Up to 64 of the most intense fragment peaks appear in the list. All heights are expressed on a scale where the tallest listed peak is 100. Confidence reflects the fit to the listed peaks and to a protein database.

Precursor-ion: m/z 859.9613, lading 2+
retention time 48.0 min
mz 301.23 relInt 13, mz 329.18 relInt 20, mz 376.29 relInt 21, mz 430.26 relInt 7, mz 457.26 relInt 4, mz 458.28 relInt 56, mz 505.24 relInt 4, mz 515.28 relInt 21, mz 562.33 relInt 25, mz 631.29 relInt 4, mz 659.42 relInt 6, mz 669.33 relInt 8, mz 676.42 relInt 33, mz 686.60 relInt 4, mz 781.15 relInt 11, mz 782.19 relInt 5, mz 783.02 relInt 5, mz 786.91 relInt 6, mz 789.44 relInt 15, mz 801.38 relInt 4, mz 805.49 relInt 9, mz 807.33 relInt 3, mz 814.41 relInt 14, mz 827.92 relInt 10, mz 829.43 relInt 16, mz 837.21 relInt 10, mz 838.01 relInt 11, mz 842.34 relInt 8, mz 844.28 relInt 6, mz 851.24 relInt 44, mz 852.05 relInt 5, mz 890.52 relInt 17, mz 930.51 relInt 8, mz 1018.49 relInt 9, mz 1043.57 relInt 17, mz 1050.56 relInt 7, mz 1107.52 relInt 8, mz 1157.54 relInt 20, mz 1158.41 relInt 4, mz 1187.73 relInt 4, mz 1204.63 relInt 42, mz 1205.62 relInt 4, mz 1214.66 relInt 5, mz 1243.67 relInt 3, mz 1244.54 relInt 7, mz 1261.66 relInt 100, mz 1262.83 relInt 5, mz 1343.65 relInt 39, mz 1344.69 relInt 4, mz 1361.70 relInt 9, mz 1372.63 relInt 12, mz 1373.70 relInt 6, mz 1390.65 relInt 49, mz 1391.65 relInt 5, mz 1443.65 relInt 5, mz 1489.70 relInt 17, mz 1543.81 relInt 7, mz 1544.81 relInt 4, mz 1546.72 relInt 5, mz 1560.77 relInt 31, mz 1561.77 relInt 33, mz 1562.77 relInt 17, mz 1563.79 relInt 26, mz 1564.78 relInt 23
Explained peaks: y1 = 376.29, y2 = 505.24, y3 = 562.33, y4 = 676.42, y5 = 789.44, y6 = 890.52, y7 = 1050.56, y8 = 1107.52, y9 = 1204.63, y10 = 1261.66, y10 2+ = 631.29, y11 = 1390.65, b1 = 329.18, b2 = 458.28, b3 = 515.28, b5 = 669.33, b6 = 829.43, b7 = 930.51, b8 = 1043.57, b9 = 1157.54, b10 = 1214.66, b11 = 1343.65, y4-NH3 = 659.42, y9-NH3 = 1187.73, y10-H2O = 1243.67, y10-NH3 = 1244.54, y11-H2O = 1372.63, a1 = 301.23, a2 = 430.26, a6 = 801.38, parent-H2O 2+ = 851.24, b9 M+1 = 1158.41, y9 M+1 = 1205.62, y10 M+1 = 1262.83, b11 M+1 = 1344.69, y11 M+1 = 1391.65
Call: [TMT6plex]-VEGPGC[Carbamidomethyl]TLNGEK[TMT6plex] [99%]
PTMs: a TMT 6/10/11-plex tag on the N-terminus, carbamidomethylation on C6 and a TMT 6/10/11-plex tag on K12
Elemental formula: C67[13C]8H125N17[15N]2O24S
Calculated monoisotopic mass: 1717.9075 Da
Bonds covered: 11 of 11
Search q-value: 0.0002
Source protein: Endonuclease 8-like 3 (NEIL3, Q8TAT5)
Position in protein: 2-13
Species: Homo sapiens
Residues whose order the peaks leave open: none

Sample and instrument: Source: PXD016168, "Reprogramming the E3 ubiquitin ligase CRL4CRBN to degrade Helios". Organism of origin: Homo sapiens. Conditions of this sample: run type: fraction series; strain: Jurkat; material: cells; health: T-cell acute lymphoblastic leukemia cell line; time: 4 hours; tmt channels: vehicle (DMSO) x3, ALV1 1 µM, ALV2 1 µM; fraction: 7. Digestion enzyme: trypsin. Spectra from Orbitrap Fusion Lumos, fragmentation method CID. Low-resolution MS/MS; allow 0.5 m/z on fragment masses.